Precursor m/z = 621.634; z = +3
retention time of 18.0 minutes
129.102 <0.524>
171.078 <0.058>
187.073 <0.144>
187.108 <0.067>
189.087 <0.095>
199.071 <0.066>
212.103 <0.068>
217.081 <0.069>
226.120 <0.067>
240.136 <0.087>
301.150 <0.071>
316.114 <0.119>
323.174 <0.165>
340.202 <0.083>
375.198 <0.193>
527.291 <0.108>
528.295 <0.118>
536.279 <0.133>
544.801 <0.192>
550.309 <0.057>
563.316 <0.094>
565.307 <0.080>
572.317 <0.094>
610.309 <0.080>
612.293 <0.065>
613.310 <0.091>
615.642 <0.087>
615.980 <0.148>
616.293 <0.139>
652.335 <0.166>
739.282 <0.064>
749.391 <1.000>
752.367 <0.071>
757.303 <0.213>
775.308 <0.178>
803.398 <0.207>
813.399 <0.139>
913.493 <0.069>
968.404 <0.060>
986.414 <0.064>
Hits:
1. ESEEKGDPNKPSGFRSV (90%)
Elemental formula: C78H123N23O30
Matched intensity: 44%
Protein: PDZ and LIM domain protein 1 (PDLIM1, O00151)
Position in protein: 224-240
Measured neutral mass: 1861.880 Da
Fragment assignments:
749.39,y7
757.30,b7-H2O
375.20,y7^2+
775.31,b7
652.34,y6
536.28,y10-NH3^2+
189.09,a2
565.31,y5
301.15,internal KGD
217.08,b2
212.10,internal PN
187.11,y2-H2O
199.07,b2-H2O
986.41,b9

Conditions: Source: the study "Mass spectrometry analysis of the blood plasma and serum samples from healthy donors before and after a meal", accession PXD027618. Material from Homo sapiens was analysed. Conditions of this sample: material: blood serum; clinical group: healthy; extract: endogenous peptides (below 10 kDa ultrafiltrate, C18 desalted). Take into account that no protease digestion was applied to these peptides. Tandem mass spectra were obtained on Q Exactive HF.